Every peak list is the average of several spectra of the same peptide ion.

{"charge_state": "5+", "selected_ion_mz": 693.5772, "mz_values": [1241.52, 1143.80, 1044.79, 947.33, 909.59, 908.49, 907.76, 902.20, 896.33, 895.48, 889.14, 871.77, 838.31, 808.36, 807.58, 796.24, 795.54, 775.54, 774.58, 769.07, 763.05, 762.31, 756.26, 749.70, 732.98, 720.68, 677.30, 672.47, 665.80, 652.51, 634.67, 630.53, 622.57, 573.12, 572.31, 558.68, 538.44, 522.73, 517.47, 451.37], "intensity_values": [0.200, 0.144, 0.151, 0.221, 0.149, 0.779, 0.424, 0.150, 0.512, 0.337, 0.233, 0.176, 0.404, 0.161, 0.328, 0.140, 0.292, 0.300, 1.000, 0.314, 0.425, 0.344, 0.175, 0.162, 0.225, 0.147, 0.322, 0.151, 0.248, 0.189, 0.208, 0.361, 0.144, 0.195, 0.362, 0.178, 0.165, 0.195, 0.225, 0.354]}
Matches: {"(+304.21)-LVLLGDEVYQQNIYQ(+0.98)DERPFISSK(+304.21)": "medium", "(+304.21)-LVLLGDEVYQQ(+0.98)NIYQDERPFISSK(+304.21)": "very low", "(+304.21)-LVLLGDEVYQ(+0.98)QNIYQDERPFISSK(+304.21)": "very low", "(+304.21)-LVLLGDEVYQQN(+0.98)IYQDERPFISSK(+304.21)": "very low"}
Localization is not certain.
What each peak is (best match):
451.37 y1
517.47 b2
538.44 y2
630.53 b3
774.58 y16 3+
807.58 y17 3+
889.14 y19 3+
895.48 b13 2+
1044.79 b7
1143.80 b8
1241.52 b18 2+

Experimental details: Sample species: Arabidopsis thaliana. Fragmentation: CID. Fragment masses are of low resolution, good to about 0.5 m/z.